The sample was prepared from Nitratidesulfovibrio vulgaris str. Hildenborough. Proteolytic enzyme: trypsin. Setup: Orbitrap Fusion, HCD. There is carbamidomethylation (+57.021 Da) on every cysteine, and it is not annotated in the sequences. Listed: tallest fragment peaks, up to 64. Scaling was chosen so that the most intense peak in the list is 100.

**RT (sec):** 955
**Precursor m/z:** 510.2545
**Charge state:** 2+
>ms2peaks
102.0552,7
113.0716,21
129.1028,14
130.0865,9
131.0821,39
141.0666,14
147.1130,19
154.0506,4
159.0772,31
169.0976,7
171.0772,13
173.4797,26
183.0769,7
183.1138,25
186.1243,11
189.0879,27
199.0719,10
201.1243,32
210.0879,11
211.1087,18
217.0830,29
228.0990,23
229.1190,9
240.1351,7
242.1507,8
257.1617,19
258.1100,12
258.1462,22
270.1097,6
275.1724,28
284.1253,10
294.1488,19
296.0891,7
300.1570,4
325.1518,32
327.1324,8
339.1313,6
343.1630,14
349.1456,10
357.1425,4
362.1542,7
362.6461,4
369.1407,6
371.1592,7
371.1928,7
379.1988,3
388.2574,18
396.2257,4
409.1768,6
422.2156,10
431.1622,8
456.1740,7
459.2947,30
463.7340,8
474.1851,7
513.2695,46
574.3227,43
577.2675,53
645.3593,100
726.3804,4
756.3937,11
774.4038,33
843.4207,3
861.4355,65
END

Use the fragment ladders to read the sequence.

Precursor m/z 510.2545 at 2+ works out to 1018.494 Da neutral mass.

y-ion series, C-terminus onward, starting at 19.018 (water plus a proton):
y1 147.1130: +128.0952 = K
y2 275.1724: +128.0594 = Q
y3 388.2574: +113.0850 = L/I
y4 459.2947: +71.0373 = A
y5 574.3227: +115.0280 = D
y6 645.3593: +71.0366 = A
y7 774.4038: +129.0445 = E
y8 861.4355: +87.0317 = S
Subtract the last y ion from the whole peptide (MH+): 158.07 = tentatively A + S, or G + T, order unknown

That gives <gap 158.07>SEADALQK; these steps do not settle the rest. Read L as L or I.

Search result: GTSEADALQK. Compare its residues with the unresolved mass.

GT accounts for the 158.07 gap (calc. 158.069).
The whole peptide comes to 1018.493 Da, against 1018.494 measured.

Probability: 0.99
Interpreted peaks:
102.0552	imm. E
129.1028	y1-H2O
130.0865	y1-NH3
131.0821	a2
141.0666	b2-H2O
147.1130	y1
159.0772	b2
171.0772	internal TS-H2O
189.0879	internal TS
199.0719	internal SE-H2O
217.0830	internal SE
228.0990	b3-H2O
242.1507	internal LQ
257.1617	y2-H2O
258.1100	internal ADA
258.1462	y2-NH3
275.1724	y2
300.1570	internal DAL
357.1425	b4-H2O
371.1928	internal ADAL
388.2574	y3
422.2156	y8-H2O^2
459.2947	y4
574.3227	y5
645.3593	y6
756.3937	y7-H2O
774.4038	y7
843.4207	y8-H2O
861.4355	y8